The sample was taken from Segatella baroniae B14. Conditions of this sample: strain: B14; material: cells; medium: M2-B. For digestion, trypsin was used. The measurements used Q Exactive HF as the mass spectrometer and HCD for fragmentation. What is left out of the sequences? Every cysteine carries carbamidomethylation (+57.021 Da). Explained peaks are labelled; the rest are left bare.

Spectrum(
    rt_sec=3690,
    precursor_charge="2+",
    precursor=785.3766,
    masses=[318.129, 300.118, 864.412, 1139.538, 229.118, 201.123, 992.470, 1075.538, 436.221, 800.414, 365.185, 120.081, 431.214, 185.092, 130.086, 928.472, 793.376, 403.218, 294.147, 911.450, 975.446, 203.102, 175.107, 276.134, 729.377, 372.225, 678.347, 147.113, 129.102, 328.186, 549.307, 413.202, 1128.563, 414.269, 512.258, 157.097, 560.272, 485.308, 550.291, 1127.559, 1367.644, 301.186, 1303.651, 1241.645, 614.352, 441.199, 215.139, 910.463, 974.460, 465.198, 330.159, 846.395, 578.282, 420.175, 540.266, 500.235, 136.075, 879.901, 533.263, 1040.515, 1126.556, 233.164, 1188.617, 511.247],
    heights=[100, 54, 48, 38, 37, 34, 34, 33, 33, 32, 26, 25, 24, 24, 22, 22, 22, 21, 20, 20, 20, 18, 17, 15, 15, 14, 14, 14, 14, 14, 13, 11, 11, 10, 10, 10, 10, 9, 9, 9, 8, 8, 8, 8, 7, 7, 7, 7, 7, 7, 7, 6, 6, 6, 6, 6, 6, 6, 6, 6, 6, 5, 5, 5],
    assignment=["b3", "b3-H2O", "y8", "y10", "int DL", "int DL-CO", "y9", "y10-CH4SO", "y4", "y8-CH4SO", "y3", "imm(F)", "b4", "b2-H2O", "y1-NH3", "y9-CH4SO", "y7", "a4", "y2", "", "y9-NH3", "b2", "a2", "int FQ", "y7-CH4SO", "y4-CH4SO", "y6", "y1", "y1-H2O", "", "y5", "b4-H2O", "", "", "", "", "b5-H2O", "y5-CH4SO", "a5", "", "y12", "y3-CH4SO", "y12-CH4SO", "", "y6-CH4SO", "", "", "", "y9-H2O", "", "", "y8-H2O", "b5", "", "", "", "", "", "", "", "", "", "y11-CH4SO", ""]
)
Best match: TTDLFQADELAAM[Oxidation]K, 99%
Calculated mass: 1568.7392 Da
Share of listed intensity explained: 83%
Cleavages seen: 12 of 13
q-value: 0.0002
Protein match: TonB-dependent receptor, plug (PBR_1734, D8DW13)
Location: 210-223
Organism: Segatella baroniae
Observed mass: 1568.739 Da